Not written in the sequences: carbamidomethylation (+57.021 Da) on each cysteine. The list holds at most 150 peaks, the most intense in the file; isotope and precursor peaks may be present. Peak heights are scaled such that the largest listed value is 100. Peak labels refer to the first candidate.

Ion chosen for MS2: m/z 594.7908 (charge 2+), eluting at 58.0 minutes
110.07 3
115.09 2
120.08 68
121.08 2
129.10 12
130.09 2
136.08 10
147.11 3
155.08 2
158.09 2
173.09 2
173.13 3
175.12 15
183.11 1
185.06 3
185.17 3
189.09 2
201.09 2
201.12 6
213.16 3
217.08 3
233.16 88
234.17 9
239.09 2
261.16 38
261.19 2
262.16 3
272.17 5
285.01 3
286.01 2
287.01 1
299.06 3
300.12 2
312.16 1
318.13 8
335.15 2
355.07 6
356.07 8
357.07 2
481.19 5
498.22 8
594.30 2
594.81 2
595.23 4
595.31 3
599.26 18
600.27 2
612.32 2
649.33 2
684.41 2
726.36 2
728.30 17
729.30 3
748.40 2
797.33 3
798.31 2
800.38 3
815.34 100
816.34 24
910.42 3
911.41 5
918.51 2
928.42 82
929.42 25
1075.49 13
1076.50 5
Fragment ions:
175.12,y1 +R
335.15,y2 +C
498.22,y3 +Y
599.26,y4 +T
728.30,y5 +E
815.34,y6 +S
928.42,y7 +I
1075.49,y8 +F
261.16,b2 +LF
158.09,y1-17
318.13,y2-17
481.19,y3-17
797.33,y6-18
798.31,y6-17
910.42,y7-18
233.16,a2
173.13,internal IS-28
183.11,internal IS-18
189.09,internal SE-28
201.12,internal IS
217.08,internal SE
120.08,immonium F
136.08,immonium Y
121.08,immonium F isotope
234.17,a2 isotope
262.16,b2 isotope
600.27,y4 isotope
729.30,y5 isotope
816.34,y6 isotope
929.42,y7 isotope
1076.50,y8 isotope
Putative peptide: LFISETYCR 0.99
Precursor mass error: +2.1 ppm; Backbone bonds with an ion: 8 of 8; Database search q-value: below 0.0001; From protein: Eukaryotic translation initiation factor 3 subunit E (LOC101265974, A0A3Q7IKR1); Location: 344-352; Neutral mass: 1187.567 Da

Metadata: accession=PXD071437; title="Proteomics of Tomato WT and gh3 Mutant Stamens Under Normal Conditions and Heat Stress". Source species: Solanum lycopersicum. Sample conditions: strain: Micro-Tom; material: stamens from 10 mm floral buds. Protein digestion was performed with trypsin. Instrument for these spectra: Q Exactive.